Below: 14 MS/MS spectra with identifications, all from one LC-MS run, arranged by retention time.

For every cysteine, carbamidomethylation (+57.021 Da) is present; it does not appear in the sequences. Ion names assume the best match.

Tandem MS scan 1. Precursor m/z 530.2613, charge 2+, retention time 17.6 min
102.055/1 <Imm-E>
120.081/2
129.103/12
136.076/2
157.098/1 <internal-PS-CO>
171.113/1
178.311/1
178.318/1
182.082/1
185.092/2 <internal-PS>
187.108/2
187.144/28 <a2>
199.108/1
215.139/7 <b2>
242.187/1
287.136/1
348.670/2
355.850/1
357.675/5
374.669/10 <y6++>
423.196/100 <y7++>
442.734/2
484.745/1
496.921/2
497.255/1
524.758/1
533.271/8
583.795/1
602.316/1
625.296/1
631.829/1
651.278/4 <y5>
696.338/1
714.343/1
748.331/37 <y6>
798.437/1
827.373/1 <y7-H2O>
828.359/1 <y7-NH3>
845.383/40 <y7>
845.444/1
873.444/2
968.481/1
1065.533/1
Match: TLPPSREEM (0.90)
Matched intensity: 78%
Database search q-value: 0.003

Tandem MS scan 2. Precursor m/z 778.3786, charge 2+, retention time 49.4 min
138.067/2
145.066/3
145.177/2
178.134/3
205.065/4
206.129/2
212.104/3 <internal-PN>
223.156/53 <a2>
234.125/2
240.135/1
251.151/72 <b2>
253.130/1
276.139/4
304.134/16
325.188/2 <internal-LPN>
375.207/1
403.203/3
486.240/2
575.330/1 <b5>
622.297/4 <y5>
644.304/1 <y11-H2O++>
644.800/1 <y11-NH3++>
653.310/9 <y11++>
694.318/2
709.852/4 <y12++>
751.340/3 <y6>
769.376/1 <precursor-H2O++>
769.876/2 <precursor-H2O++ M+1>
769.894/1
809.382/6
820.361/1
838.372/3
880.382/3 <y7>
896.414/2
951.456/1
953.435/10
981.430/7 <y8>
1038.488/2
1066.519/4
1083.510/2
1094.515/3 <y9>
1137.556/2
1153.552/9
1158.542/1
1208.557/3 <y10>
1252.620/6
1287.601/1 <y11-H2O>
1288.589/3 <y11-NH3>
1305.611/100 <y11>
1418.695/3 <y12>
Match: HLPNLTEEQRN[+0.9840]GF (0.90)
Matched intensity: 74%
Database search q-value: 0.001
Protein's organism: Staphylococcus aureus

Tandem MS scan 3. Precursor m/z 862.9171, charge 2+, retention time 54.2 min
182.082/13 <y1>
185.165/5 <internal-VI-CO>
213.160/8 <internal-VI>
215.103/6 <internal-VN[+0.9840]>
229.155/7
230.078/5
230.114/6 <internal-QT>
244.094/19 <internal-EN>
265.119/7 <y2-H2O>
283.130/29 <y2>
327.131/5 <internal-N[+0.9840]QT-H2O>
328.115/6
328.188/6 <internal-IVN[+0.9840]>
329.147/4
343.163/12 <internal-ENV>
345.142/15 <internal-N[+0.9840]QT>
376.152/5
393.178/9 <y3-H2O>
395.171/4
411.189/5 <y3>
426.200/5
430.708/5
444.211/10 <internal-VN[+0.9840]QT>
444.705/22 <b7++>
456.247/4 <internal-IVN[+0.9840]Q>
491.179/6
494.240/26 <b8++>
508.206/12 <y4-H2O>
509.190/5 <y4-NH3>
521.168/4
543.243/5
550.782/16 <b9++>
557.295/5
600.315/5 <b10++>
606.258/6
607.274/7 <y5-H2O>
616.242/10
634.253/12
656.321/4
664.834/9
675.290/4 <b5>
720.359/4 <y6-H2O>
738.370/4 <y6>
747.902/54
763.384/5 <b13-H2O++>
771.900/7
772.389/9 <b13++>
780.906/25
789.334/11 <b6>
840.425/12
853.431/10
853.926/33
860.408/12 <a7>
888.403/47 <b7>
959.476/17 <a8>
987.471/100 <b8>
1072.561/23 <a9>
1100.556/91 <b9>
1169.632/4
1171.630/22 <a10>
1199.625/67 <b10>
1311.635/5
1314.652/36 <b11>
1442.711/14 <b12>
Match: RQTCENVVIVN[+0.9840]QTY (0.99)
Matched intensity: 74%
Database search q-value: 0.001
Protein's organism: Homo sapiens

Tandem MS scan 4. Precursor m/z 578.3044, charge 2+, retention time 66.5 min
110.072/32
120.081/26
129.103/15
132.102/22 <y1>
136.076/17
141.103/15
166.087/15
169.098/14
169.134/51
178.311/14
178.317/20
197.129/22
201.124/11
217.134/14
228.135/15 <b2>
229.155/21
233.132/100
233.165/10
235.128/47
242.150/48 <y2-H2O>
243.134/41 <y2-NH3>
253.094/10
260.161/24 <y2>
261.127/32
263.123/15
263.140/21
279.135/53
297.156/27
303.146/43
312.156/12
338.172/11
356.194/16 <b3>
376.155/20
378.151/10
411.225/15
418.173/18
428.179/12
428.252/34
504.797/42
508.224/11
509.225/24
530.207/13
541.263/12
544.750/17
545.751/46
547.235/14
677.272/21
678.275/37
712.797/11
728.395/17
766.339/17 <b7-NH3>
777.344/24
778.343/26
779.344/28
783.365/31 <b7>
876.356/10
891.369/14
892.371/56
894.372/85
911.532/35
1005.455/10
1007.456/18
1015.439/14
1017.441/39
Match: LNQPDSQLQL (0.90)
Matched intensity: 13%
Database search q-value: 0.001
Protein's organism: Homo sapiens

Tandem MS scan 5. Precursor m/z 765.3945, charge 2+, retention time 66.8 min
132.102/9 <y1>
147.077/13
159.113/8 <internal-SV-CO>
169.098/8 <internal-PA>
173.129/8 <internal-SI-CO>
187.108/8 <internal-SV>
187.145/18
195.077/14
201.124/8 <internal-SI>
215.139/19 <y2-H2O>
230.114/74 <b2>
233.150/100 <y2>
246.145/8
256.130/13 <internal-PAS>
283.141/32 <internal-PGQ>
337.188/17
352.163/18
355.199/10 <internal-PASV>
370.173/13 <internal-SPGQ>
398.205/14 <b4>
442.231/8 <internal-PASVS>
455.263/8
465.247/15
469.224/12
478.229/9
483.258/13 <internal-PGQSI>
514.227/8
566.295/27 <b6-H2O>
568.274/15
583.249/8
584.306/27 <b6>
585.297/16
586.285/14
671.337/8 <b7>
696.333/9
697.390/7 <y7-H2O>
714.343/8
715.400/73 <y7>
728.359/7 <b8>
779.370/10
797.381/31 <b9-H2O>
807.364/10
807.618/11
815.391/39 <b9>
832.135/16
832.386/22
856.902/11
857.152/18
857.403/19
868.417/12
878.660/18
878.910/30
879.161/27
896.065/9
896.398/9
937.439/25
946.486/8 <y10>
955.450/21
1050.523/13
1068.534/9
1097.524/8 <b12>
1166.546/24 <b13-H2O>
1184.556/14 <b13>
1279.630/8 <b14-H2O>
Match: TQPASVSGSPGQSITI (0.99)
Matched intensity: 55%
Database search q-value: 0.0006

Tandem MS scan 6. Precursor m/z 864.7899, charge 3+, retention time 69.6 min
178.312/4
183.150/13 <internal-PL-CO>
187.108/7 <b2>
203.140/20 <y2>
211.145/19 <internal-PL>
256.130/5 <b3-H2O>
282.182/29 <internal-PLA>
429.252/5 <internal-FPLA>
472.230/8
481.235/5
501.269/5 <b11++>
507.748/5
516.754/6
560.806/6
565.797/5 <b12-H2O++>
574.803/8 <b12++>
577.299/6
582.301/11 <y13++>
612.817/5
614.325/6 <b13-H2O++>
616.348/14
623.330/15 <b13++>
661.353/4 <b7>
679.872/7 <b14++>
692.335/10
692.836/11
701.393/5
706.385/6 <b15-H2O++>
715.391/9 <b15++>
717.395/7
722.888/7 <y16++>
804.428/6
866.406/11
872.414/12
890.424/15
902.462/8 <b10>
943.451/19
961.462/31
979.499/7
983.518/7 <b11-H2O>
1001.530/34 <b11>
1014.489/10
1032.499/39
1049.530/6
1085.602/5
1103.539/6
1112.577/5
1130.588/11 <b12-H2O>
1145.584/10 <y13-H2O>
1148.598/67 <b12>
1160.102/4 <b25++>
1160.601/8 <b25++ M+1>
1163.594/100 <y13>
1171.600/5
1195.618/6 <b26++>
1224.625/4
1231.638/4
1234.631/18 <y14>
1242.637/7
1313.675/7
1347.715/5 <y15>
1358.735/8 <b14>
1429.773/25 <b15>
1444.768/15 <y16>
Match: VSSASTKGPSVFPLAPSSKSTSGGTAAL (0.90)
Matched intensity: 64%
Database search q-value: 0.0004
Protein's organism: Homo sapiens

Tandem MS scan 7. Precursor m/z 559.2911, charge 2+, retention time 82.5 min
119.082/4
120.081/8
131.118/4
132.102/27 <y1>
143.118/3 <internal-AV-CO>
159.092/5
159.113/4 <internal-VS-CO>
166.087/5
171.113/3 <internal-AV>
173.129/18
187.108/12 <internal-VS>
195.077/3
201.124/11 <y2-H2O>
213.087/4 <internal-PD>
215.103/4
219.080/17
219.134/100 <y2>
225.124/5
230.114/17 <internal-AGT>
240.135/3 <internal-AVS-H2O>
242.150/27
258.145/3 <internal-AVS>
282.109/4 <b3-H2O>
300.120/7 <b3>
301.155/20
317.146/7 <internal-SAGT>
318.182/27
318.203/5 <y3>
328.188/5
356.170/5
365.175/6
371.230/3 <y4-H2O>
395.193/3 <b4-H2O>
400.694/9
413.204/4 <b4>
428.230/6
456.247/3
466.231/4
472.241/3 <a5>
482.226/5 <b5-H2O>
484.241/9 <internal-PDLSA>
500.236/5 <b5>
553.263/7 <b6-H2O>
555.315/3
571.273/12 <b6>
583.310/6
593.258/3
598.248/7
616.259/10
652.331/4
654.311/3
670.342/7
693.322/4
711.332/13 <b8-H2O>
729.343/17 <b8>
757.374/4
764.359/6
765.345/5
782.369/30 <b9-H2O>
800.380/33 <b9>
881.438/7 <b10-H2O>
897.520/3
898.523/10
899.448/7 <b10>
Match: SPDLSAGTAVSI (0.85); or TQSPDSLAVSL (0.05)
The fragments do not clearly separate these candidates.
Matched intensity: 59%

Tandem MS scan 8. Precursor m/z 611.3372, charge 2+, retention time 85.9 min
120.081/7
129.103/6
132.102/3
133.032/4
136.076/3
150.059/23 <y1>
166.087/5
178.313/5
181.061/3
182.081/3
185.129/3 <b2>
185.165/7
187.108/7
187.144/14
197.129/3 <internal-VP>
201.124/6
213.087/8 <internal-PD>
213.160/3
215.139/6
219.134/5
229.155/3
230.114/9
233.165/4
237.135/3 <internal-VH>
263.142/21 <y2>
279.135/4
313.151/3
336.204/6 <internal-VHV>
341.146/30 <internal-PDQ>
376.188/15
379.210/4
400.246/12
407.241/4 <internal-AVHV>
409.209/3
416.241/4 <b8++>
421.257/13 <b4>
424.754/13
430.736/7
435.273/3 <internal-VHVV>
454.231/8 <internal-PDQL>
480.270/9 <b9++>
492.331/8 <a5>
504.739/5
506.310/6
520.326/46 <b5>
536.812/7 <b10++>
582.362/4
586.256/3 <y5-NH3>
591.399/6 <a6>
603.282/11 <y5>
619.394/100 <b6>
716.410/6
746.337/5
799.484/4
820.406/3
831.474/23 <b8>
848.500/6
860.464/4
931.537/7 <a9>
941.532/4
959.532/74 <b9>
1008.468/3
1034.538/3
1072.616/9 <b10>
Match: IAVHVVPDQLM (0.99)
Matched intensity: 67%
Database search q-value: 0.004
Protein's organism: Homo sapiens

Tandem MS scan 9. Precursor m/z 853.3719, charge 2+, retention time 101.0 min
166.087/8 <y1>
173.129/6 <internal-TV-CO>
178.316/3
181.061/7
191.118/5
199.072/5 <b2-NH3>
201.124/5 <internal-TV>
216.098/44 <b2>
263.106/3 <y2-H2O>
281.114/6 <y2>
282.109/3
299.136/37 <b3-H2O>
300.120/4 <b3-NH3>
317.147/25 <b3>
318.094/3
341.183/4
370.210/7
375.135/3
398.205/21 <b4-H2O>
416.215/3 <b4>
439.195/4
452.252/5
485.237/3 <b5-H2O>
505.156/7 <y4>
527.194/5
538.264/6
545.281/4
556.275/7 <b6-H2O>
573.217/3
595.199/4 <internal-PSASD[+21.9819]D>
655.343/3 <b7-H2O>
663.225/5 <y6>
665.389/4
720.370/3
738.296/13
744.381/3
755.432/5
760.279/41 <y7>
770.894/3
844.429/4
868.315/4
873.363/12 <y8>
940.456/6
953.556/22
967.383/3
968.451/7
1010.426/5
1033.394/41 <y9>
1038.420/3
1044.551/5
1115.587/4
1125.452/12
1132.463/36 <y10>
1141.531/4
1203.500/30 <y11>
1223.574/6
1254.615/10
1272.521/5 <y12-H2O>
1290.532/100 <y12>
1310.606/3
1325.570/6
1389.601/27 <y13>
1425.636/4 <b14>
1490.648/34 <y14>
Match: SQTVSAVCLPSASDDF + a sodium ion in place of a proton (+21.982 Da) (site open) (0.90)
Protein's organism: Bos taurus

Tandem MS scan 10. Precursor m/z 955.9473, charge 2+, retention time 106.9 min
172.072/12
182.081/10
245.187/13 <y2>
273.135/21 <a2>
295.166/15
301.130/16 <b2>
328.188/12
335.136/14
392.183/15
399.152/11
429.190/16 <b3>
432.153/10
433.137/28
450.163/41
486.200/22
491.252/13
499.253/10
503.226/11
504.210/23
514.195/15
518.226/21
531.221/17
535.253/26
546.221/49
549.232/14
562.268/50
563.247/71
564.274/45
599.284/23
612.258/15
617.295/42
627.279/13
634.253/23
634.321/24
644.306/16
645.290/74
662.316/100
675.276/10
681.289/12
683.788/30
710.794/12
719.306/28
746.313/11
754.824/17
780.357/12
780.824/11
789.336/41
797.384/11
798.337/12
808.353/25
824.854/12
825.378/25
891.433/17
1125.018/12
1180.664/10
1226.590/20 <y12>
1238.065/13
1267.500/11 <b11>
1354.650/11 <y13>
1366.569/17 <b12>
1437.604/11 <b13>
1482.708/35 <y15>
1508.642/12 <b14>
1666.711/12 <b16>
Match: NWQGAQSTQDEVAASAIL with a sodium ion in place of a proton (+21.982 Da) (unlocalised) (0.90)

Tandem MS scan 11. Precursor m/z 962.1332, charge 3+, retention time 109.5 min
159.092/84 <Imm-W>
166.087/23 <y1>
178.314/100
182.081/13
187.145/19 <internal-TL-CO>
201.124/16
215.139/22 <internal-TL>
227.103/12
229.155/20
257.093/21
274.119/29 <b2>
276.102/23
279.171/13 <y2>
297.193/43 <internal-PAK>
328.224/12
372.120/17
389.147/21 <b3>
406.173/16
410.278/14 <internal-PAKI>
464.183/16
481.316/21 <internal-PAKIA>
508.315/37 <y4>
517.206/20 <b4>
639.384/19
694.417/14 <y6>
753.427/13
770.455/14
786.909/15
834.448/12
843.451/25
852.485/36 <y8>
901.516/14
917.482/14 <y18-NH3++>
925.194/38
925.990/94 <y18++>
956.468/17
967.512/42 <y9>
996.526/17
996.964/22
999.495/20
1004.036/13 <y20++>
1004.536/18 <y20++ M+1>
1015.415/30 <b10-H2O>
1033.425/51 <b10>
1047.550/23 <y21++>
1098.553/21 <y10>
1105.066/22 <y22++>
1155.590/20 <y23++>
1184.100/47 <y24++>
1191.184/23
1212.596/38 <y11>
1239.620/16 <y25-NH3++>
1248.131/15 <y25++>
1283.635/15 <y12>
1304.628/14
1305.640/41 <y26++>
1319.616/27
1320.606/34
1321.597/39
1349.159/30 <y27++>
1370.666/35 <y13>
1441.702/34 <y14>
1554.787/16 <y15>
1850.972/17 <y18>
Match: WSDQGTDSGVPAKIASANMDGTSVKTLF as its M+1 isotope (0.99)
Matched intensity: 63%
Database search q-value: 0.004
Protein's organism: Homo sapiens

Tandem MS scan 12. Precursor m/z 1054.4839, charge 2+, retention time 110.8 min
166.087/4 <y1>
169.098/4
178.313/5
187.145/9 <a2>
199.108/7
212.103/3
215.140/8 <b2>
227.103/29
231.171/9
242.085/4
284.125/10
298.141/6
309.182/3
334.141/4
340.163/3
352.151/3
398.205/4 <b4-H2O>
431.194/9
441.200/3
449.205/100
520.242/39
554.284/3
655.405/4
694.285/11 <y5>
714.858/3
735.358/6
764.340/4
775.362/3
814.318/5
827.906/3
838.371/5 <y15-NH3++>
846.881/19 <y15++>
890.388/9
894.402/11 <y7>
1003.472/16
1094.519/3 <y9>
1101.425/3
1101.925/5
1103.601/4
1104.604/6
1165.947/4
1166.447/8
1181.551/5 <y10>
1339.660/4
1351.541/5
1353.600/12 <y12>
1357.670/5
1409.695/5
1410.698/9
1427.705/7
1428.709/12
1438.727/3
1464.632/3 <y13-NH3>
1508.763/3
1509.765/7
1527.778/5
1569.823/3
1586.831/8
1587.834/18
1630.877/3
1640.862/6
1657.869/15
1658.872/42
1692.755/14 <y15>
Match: TLSNPNQGN[+0.9840]SSISIHFEDF (0.85); or another sequence or form (0.15)
Matched intensity: 18%
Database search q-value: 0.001
Protein's organism: Homo sapiens

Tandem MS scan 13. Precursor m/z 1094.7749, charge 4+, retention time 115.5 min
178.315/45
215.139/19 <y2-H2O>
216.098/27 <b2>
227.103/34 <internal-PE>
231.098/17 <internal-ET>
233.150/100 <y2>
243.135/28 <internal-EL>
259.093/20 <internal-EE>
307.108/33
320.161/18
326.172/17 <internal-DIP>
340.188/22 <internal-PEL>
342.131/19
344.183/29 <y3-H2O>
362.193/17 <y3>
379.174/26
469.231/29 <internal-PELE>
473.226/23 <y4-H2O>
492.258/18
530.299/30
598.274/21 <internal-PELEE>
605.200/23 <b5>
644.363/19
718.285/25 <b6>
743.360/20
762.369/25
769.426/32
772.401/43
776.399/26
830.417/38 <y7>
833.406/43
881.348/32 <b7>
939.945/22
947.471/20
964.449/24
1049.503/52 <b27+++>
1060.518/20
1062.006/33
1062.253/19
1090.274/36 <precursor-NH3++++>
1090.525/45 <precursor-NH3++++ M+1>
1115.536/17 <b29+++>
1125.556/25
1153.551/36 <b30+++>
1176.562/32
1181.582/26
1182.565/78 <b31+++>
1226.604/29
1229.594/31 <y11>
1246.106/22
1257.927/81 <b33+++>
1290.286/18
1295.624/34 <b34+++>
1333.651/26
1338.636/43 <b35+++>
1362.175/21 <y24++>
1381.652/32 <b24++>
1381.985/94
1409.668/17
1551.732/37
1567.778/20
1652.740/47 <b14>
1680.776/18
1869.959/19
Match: SQNCDIYPGKDFVQPPTKICVGCPRDIPTNSPELEETL as its M+1 isotope (0.90)
Matched intensity: 54%
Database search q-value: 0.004
Protein's organism: Homo sapiens

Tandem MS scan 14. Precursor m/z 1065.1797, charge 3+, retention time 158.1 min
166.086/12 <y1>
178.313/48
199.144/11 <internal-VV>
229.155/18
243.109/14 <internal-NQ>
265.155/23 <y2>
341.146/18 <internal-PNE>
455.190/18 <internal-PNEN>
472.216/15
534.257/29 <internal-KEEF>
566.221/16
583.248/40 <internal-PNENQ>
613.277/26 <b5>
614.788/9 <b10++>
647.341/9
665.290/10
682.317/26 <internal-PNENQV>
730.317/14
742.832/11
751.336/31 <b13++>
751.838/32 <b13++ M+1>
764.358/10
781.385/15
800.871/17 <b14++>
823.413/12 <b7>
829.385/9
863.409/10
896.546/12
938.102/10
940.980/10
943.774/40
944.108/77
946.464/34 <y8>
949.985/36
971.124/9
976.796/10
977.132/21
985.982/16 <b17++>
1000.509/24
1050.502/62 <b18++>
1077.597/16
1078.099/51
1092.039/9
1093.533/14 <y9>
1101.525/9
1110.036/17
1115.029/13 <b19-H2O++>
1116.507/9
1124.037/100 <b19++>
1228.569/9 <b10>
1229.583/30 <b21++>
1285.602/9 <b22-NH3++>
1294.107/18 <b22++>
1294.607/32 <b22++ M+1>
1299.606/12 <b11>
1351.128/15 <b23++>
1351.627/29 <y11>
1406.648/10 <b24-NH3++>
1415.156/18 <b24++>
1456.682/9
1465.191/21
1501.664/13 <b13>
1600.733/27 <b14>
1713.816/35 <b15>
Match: SQM[+15.9949]LHPIFEEASDVIKEEFPNENQVVF as its M+1 isotope (0.98)
Matched intensity: 59%
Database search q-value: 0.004
Protein's organism: Homo sapiens

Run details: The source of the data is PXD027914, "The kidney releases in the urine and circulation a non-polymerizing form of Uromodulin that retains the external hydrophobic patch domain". The sample was prepared from Homo sapiens. The sample: method: Orbitrap Fusion Lumos, chymotrypsin digest, EThcD. Digestion: chymotrypsin. The peptide ions were fragmented by HCD.